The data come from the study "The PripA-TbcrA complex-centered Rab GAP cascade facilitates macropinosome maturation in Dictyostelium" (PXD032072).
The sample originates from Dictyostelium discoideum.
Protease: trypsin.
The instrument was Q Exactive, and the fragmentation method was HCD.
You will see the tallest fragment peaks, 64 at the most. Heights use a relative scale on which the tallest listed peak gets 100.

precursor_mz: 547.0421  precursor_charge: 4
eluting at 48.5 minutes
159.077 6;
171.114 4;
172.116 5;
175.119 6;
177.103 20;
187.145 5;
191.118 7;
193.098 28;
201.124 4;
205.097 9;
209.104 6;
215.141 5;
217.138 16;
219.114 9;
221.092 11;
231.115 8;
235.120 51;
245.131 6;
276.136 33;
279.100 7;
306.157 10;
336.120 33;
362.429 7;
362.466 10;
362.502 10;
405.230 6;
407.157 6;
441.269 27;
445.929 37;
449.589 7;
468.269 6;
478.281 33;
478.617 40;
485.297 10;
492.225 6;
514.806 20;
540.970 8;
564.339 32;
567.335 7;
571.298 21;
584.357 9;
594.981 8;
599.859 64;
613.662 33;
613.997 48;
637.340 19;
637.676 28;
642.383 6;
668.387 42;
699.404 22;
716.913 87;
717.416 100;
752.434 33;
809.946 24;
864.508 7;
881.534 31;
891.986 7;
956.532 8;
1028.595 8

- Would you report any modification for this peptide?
  No, nothing to report.

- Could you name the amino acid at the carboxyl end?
  R, that is, arginine.

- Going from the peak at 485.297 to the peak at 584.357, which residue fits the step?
  Observed difference: 99.060. Matching residue: valine (V). Residue mass: 99.068.

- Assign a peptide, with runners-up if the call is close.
  AGFAGYDAPHAVFPSIVGRPR
P(correct): 99%

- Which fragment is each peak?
  y1	175.119
y4	485.297
y5	584.357
y8	881.534
y8^2+	441.269
y9	1028.595
y9^2+	514.806
y10^2+	564.339
y11^2+	599.859
y12^2+	668.387
y12^3+	445.929
y13^2+	716.913
y13^3+	478.281
y14^2+	752.434
y15^2+	809.946
y17^3+	613.662
y18^3+	637.340
b3	276.136
y4-17	468.269
y5-17	567.335
y8-17	864.508
internal AV	171.114
internal GF-28	177.103
internal FA-28	191.118
internal GY-28	193.098
internal SI	201.124
internal GF	205.097
internal HA	209.104
internal FA	219.114
internal GY	221.092
internal PH	235.120
internal FP	245.131
internal YD	279.100
internal APH	306.157
internal GYD	336.120
internal AGYD	407.157
y13^3+ iso1	478.617
y17^3+ iso1	613.997
y18^3+ iso1	637.676
y13^2+ iso1	717.416

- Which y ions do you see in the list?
  y1, y4, y5, y8, y9, y10, y11, y12, y13, y14, y15, y17 and y18.

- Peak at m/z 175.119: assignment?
  The peak at m/z 175.119 is y1: the last residue (R), charge 1+.